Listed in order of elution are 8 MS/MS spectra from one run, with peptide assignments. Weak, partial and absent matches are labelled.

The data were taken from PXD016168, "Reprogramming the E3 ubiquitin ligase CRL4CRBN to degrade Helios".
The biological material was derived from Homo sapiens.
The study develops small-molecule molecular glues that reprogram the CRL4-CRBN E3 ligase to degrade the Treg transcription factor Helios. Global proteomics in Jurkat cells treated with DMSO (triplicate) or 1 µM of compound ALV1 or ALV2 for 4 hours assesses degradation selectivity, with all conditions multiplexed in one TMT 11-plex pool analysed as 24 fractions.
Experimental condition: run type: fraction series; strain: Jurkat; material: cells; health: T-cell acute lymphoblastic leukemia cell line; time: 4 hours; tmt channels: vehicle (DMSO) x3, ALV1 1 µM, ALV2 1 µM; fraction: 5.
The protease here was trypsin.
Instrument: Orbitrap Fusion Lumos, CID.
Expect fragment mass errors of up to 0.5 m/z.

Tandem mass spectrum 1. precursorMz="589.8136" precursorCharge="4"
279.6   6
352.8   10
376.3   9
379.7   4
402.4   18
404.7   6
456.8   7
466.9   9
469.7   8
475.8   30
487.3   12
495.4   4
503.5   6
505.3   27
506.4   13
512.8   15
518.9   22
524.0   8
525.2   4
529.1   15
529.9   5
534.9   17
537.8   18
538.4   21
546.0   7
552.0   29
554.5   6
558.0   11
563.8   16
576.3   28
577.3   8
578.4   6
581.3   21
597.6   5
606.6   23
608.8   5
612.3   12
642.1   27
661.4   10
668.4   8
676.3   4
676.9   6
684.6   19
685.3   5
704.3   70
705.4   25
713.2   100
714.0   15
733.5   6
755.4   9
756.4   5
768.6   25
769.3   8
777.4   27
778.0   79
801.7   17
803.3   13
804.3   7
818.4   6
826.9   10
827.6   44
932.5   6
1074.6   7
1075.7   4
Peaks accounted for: 713.2 (y11 2+); 704.3 (b5); 475.8 (y11 3+); 552.0 (y13 3+); 576.3 (b4); 505.3 (y2 or b3); 642.1 (b11 2+); 777.4 (y12 2+); 705.4 (b5 isotope); 606.6 (y8 2+); 518.9 (y12 3+); 684.6 (y10 2+); 537.8 (y7 2+); 801.7 (b14 2+); 534.9 (b14 3+); 563.8 (b15 3+); 803.3 (b6); 487.3 (b3-H2O or y2-H2O); 826.9 (y13 2+); 376.3 (y1); 755.4 (y4); 577.3 (b4 isotope); 668.4 (y3); 524.0 (b9 2+); 804.3 (b6 isotope); 1074.6 (y7); 932.5 (b7); 756.4 (y4 isotope); 1075.7 (y7 isotope)
First choice: [+229.1629]-TSSAQVEGGVHS[-18.0106]LHSYEK[+229.1629] (85%)

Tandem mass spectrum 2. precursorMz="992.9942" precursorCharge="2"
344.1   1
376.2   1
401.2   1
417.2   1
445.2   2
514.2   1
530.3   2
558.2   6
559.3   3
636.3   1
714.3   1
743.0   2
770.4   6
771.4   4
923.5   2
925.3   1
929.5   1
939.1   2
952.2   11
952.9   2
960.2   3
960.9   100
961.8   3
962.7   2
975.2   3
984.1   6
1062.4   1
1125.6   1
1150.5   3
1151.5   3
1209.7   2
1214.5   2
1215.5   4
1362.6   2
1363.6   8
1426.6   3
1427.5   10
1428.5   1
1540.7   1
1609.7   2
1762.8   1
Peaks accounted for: 558.2 (b3); 770.4 (b5); 1426.6 (y10); 559.3 (b3 isotope); 445.2 (b2); 530.3 (a3); 636.3 (y3)
First choice: [+229.1629]-NTLPDM[+15.9949]NTSEMEK[+229.1629] selected as M+1 (55%); or [+229.1629]-NTLPDMNTSEM[+15.9949]EK[+229.1629] selected as M+1 (5%)

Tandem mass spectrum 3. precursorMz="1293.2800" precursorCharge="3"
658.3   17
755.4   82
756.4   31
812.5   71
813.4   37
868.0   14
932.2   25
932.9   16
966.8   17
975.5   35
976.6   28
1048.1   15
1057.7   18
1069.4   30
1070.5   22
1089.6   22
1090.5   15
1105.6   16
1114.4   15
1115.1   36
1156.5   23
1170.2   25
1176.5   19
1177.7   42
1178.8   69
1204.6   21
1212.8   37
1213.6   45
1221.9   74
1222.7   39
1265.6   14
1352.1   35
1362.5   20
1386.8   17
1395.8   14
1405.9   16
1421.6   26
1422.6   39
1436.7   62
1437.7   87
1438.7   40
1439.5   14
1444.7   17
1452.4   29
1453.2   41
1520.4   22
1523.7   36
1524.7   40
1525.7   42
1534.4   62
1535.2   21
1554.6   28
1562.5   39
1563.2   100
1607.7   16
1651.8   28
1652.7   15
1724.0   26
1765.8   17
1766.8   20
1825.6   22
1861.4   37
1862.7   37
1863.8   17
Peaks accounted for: 755.4 (y5); 1221.9 (b20 2+); 812.5 (y6); 1436.7 (y11); 1524.7 (b25-H2O 2+); 1562.5 (b26 2+); 813.4 (y6 isotope); 1862.7 (b15); 1523.7 (y12); 975.5 (y7); 756.4 (y5 isotope); 1069.4 (b8); 1452.4 (b24 2+); 1651.8 (y13); 1421.6 (b11); 932.2 (b15 2+); 1156.5 (b9); 1070.5 (b8 isotope); 1089.6 (y8); 1766.8 (y14 isotope); 1176.5 (y9); 658.3 (y4); 1863.8 (b15 isotope); 1765.8 (y14); 1114.4 (b18 2+); 1652.7 (y13 isotope); 1090.5 (y8 isotope); 1048.1 (b17-H2O 2+); 868.0 (b14 2+); 1265.6 (a10)
First choice: [+229.1629]-PSYGSGYQSHQGQQQSYNQSPYSNYGPPQGK[+229.1629] (99%)

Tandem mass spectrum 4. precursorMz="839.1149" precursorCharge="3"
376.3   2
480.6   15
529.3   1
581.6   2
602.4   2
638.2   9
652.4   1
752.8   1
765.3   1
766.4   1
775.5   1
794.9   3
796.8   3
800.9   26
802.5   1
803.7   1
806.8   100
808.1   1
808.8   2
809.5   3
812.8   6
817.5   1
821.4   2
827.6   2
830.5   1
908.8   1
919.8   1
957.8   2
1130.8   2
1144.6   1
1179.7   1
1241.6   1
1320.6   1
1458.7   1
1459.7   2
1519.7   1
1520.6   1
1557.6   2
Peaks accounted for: 806.8 (prec-H3PO4 3+); 800.9 (y10-NH3 2+); 480.6 (y4 2+); 638.2 (y7 2+); 602.4 (y3); 1458.7 (b12-H3PO4)
First choice: [+229.1629]-NLTS[+79.9663]SSLNDISDK[+229.1629]PEK[+229.1629] (35%); or [+229.1629]-NLTSS[+79.9663]SLNDISDK[+229.1629]PEK[+229.1629] (30%); or [+229.1629]-NLTSSS[+79.9663]LNDISDK[+229.1629]PEK[+229.1629] (25%); or [+229.1629]-NLT[+79.9663]SSSLNDISDK[+229.1629]PEK[+229.1629] (5%)

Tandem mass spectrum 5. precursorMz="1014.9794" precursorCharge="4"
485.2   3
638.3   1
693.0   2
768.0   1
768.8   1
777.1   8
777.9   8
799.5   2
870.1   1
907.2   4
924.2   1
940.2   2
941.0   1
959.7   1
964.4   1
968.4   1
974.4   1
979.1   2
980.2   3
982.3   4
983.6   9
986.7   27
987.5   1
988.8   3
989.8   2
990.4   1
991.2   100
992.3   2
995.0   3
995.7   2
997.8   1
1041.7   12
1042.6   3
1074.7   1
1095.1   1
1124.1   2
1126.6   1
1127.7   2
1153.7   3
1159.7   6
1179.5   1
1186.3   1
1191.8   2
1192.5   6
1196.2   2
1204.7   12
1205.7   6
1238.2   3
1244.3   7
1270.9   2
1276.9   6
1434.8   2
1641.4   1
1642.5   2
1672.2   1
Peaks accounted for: 983.6 (b18 2+); 777.1 (y15 2+); 1244.3 (b23-H2O 2+); 988.8 (y19 2+); 485.2 (b3); 940.2 (y19-H3PO4 2+)
First choice: [+229.1629]-SPAPPPPAVFPAARPEPGDGLSS[+79.9663]PAGGSYETGDRDDGR (45%); or [+229.1629]-APQEVEEDDGRSGAGEDPPMPASRGSYHLDWDK[+229.1629] (30%); or [+229.1629]-SPAPPPPAVFPAARPEPGDGLS[+79.9663]SPAGGSYETGDRDDGR (5%)

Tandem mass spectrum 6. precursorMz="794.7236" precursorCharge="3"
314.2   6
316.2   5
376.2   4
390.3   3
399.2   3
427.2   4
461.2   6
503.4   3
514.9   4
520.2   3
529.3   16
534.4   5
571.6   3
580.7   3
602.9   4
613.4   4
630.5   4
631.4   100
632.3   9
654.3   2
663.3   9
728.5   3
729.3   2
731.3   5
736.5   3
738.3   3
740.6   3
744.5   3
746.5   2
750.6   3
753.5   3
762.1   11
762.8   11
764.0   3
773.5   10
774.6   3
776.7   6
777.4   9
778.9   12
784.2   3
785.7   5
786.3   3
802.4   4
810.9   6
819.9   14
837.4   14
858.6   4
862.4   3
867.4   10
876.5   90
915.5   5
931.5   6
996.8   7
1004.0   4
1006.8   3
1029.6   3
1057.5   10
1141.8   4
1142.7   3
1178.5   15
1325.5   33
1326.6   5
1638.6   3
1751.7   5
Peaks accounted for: 631.4 (y4); 876.5 (b14 2+); 1325.5 (b10); 529.3 (y8 2+); 1178.5 (b9); 819.9 (b13 2+); 837.4 (b6); 762.1 (b12 2+); 773.5 (y12 2+); 1057.5 (y8); 867.4 (y14 2+ or b14-H2O 2+); 632.3 (y4 isotope); 663.3 (b10 2+); 810.9 (b13-H2O 2+); 1751.7 (b14); 316.2 (y4 2+); 1326.6 (b10 isotope); 602.9 (y9 2+); 1004.0 (b17 2+); 613.4 (y4-H2O); 376.2 (y1); 744.5 (y5); 753.5 (b12-H2O 2+); 580.7 (b9-H2O 2+); 1638.6 (b13); 654.3 (b10-H2O 2+)
First choice: [+229.1629]-SC[+57.0215]GS[+27.9949]STPDEFPTDIPGTK[+229.1629] (40%); or [+229.1629]-S[+27.9949]C[+57.0215]GSSTPDEFPTDIPGTK[+229.1629] (40%); or [+229.1629]-SC[+57.0215]GSS[+27.9949]TPDEFPTDIPGTK[+229.1629] (10%)

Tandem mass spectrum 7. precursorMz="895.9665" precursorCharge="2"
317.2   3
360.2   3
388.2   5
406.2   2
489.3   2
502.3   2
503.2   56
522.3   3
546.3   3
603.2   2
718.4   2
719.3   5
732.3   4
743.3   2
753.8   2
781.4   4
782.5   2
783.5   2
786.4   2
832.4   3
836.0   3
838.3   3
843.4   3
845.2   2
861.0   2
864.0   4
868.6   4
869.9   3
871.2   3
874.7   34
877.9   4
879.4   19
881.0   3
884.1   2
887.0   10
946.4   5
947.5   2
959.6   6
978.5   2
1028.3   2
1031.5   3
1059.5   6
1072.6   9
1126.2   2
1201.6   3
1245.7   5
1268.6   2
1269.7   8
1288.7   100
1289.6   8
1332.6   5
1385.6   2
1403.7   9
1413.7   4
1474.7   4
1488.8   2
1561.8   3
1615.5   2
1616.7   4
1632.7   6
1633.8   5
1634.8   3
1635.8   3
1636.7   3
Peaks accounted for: 1288.7 (y12); 503.2 (b3); 887.0 (prec-H2O 2+); 1072.6 (y10); 1403.7 (y13); 1289.6 (y12 isotope); 1059.5 (b9); 959.6 (y9); 388.2 (b2); 1245.7 (b10); 719.3 (b5); 1332.6 (b11); 946.4 (b8); 1474.7 (y14); 1616.7 (b14); 732.3 (y6); 1413.7 (b12-H2O); 1201.6 (y11); 317.2 (b1); 1031.5 (a9); 832.4 (b6); 546.3 (y5); 1385.6 (y13-H2O); 1488.8 (b13); 947.5 (b8 isotope)
First choice: [+229.1629]-SAN[+0.9840]SELGGIWSVGQR (95%)

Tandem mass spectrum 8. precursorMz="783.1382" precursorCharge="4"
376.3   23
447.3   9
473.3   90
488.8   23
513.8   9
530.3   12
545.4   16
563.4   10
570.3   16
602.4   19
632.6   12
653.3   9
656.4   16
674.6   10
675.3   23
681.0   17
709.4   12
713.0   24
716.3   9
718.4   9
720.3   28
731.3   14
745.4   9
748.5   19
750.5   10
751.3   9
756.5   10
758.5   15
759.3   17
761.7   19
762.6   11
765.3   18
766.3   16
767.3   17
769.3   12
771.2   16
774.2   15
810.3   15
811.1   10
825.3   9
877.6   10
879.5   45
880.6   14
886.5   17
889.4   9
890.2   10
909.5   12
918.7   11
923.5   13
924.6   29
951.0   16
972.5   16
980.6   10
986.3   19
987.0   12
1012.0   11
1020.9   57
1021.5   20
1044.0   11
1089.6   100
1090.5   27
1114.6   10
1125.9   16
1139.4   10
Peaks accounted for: 1089.6 (b7); 473.3 (y2); 1020.9 (y17 2+); 879.5 (b5); 1090.5 (b7 isotope); 376.3 (y1); 748.5 (b4); 602.4 (y3); 759.3 (y12 2+); 972.5 (y16 2+); 880.6 (b5 isotope); 1114.6 (b18 2+)
First choice: [+229.1629]-LLEYMPLPPEEAEN[+0.9840]GENAGNEEPK[+229.1629] (45%); or [+229.1629]-LLEYMPLPPEEAENGEN[+0.9840]AGNEEPK[+229.1629] (30%); or [+229.1629]-LLEYMPLPPEEAENGENAGN[+0.9840]EEPK[+229.1629] (5%)